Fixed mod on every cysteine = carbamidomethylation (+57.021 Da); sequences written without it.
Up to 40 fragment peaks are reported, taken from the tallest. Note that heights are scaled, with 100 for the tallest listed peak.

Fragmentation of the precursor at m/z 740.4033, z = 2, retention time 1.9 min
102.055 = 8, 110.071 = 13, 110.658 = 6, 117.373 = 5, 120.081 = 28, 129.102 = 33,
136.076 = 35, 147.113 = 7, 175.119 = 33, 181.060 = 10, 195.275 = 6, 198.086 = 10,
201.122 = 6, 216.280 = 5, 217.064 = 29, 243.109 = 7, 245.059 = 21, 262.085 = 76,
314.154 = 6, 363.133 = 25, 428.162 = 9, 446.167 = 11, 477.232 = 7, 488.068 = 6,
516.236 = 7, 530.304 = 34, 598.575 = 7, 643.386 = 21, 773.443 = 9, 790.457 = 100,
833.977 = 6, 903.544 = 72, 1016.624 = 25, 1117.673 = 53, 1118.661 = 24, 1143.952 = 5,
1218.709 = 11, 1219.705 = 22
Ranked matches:
- M[Oxidation]NTTLIFINQIR	99%
Mods: oxidation on M1 | Theoretical neutral mass: 1478.7915 Da | Precursor error: +0.3 ppm | Bond coverage: 8 of 11 | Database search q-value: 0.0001 | Protein: Protein RecA (recA, P42445) | Observed mass: 1478.792 Da
Identified fragments: 790.457 = y6 | 262.085 = b2 | 903.544 = y7 | 1117.673 = y9 | 530.304 = y4 | 175.119 = y1 | 120.081 = Imm-F | 1016.624 = y8 | 363.133 = b3 | 245.059 = b2-NH3 | 643.386 = y5 | 1218.709 = y10 | 446.167 = b4-H2O | 198.086 = b2-CH4SO | 243.109 = int NQ

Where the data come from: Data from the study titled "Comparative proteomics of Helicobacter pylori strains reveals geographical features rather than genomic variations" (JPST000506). Conditions of this sample: organism: Helicobacter pylori. The proteins underwent trypsin digestion.